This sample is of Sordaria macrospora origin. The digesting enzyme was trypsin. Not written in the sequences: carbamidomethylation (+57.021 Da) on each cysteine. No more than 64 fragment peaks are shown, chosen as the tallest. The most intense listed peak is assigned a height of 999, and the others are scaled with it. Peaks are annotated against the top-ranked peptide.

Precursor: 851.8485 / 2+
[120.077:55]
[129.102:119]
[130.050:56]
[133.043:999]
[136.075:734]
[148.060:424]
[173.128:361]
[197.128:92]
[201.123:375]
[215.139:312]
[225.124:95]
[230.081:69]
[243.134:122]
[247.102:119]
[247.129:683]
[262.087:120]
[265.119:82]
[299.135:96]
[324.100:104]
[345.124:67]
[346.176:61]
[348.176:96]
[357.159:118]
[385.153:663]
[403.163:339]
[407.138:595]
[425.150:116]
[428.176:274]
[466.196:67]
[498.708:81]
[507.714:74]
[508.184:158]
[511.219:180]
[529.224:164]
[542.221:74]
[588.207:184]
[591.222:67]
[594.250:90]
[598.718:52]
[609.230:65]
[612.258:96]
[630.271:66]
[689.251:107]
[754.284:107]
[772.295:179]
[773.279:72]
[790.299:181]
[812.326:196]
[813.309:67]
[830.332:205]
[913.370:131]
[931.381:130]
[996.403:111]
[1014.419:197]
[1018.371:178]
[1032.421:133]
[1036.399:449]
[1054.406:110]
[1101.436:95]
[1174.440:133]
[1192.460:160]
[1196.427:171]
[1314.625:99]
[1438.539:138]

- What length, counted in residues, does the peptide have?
  The peptide is 14 residues long.

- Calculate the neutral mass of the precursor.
  The neutral mass is 1701.682 Da, from (m/z − 1.00728) × 2.

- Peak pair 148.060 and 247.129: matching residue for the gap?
  Difference 99.069, in line with valine (V) (residue mass 99.068).

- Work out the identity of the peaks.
  133.043 is C(cam) immonium; 136.075 is Y immonium; 247.129 is y2; 385.153 is b3-18; 407.138 is int TCY-18; 148.060 is y1; 201.123 is int TV; 173.128 is int TV-28; 403.163 is b3; 215.139 is a2; 428.176 is int PSNE; 830.332 is b7; 1014.419 is b9-18; 812.326 is b7-18; 529.224 is int PSNET; 1192.460 is b10; 1174.440 is b10-18; 1032.421 is b9; 913.370 is b8-18; 931.381 is b8; 243.134 is b2; 262.087 is int TC; 425.150 is int TCY; 324.100 is int CY; 299.135 is int PSN; 348.176 is y3; 225.124 is b2-18; 265.119 is int YT; 345.124 is int CPS; 813.309 is b7-17; 630.271 is int PSNETT; 130.050 is y1-18

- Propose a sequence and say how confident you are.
  EICPSNETTCYTVE - 99%

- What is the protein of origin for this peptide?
  Uncharacterized protein (SMACR_05495, A0A8S8ZTU5), residues 107 to 120.